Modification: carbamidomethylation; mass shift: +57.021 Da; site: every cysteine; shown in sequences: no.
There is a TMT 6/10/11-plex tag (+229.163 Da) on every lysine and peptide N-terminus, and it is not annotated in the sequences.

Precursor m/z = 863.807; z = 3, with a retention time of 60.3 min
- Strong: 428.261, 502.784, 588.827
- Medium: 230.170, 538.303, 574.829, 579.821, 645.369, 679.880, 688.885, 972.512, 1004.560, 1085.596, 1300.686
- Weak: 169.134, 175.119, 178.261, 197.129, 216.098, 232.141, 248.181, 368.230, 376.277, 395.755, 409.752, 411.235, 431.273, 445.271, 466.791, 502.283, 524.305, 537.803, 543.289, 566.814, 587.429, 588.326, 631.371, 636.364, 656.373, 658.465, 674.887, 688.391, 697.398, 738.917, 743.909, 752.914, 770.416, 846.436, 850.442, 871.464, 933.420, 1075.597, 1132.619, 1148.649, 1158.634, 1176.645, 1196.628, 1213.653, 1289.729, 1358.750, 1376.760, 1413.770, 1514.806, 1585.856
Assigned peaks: 175.119 = y1 | 232.141 = y2 | 428.261 = y4 | 543.289 = y5 | 656.373 = y6 | 770.416 = y7 | 871.464 = y8 | 972.512 = y9 | 1085.596 = y10 | 1213.653 = y11 | 1300.686 = y12 | 1413.770 = y13 | 1514.806 = y14 | 1585.856 = y15 | 587.429 = b1 | 658.465 = b2 | 409.752 = b3++ | 445.271 = b4++ | 1004.560 = b5 | 502.784 = b5++ | 1075.597 = b6 | 538.303 = b6++ | 1176.645 = b7 | 588.827 = b7++ | 1289.729 = b8 | 645.369 = b8++ | 1376.760 = b9 | 688.885 = b9++ | 752.914 = b10++ | 411.235 = y4-NH3 | 1196.628 = y11-NH3 | 1158.634 = b7-H2O | 579.821 = b7-H2O++ | 636.364 = b8-H2O++ | 1358.750 = b9-H2O | 679.880 = b9-H2O++ | 743.909 = b10-H2O++ | 1148.649 = a7 | 169.134 = int PV-CO | 197.129 = int PV | 216.098 = int SQ | 230.170 = intact tag
Rank 1: KACADATLSQITTNIDPVGR (confidence 0.99)
Modified residues: only the fixed ones
Molecular formula: C104[13C]8H191N29[15N]2O36S
Calculated monoisotopic mass: 2588.3998 Da
Explained intensity: 84%
Bond coverage: 18 of 19
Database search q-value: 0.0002
From protein: Guanine nucleotide binding protein (G protein), beta 1 (Gnb1, G3I1X8)
Residues: 23-42
Neutral mass: 2588.399 Da

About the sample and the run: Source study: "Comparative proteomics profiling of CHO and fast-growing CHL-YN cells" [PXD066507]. Derived from Cricetulus griseus. RIPA lysis, DTT/iodoacetamide, SP3 cleanup, on-bead trypsin digestion, TMT10plex labelling, pooling, basic reversed-phase fractionation into 24 fractions; nanoLC C18 90 min gradient, Orbitrap Fusion Lumos, data-dependent top-15 HCD MS2. Conditions of this sample: tmt channels: CHO-K1-IgG cells, CHL-YN-IgG cells, lung tissue (triplicates); fraction: 12. The proteins underwent trypsin digestion. The mass spectrometer used was Orbitrap Fusion Lumos, with HCD as the fragmentation method.